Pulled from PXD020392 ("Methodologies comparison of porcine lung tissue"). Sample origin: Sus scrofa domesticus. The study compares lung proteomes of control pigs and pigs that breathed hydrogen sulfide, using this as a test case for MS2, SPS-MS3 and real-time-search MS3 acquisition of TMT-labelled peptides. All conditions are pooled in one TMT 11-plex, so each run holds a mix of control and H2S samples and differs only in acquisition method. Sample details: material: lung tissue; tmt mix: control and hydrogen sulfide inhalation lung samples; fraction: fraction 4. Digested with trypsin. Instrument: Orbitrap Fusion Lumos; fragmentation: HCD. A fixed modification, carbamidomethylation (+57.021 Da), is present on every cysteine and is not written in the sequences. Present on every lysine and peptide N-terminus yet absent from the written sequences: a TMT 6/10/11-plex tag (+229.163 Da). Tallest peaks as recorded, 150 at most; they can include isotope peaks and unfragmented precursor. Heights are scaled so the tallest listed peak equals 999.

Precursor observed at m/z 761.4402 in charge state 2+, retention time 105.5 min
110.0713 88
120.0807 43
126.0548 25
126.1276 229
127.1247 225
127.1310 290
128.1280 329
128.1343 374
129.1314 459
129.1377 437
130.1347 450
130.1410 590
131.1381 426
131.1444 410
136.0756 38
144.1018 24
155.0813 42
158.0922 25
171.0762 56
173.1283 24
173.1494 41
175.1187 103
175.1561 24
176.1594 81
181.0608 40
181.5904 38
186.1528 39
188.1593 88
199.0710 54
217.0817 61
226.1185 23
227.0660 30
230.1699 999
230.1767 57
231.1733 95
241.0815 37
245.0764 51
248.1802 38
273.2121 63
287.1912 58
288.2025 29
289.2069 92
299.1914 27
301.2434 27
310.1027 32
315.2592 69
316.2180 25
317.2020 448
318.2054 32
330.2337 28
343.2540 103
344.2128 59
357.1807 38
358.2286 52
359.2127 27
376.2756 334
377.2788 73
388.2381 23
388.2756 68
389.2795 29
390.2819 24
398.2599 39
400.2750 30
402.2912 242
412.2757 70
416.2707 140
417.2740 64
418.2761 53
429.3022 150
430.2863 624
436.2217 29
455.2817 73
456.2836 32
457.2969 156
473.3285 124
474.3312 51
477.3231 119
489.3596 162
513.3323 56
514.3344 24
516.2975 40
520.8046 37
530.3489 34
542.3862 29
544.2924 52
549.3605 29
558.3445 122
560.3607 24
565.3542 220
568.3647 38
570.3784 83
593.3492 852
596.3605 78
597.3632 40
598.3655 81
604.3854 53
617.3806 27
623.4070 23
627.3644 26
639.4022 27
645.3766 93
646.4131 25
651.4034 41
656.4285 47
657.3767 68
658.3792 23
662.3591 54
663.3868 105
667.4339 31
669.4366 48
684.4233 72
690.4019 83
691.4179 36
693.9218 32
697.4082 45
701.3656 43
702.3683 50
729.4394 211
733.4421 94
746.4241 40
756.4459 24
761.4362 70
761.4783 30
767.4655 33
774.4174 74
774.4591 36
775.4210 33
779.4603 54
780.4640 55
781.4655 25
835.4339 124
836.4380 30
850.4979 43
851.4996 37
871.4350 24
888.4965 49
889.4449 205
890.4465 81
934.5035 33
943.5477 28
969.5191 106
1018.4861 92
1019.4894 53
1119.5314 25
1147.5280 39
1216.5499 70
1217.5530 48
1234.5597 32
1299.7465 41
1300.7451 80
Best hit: GGLLNM(+15.99)SDLK
Probability correct: 90%
Modified residues: oxidation on M6
Assignments:
ion	m/z
reporter	126.1276
reporter	127.1247
reporter	127.1310
reporter	128.1280
reporter	128.1343
reporter	129.1314
reporter	129.1377
reporter	130.1347
reporter	130.1410
reporter	131.1381
reporter	131.1444
whole tag	230.1699
whole tag 13C	231.1733
b1	287.1912
a2	316.2180
b2	344.2128
y1	376.2756
y1 13C	377.2788
a3	429.3022
b3	457.2969
y2	489.3596
a4	542.3862
b4	570.3784
y3	604.3854
a5	656.4285
b5	684.4233
y4	691.4179
parent-64(2+)	729.4394
parent(2+)	761.4362
b6-64	767.4655
y5-64	774.4591
y6-64	888.4965
b8-64	969.5191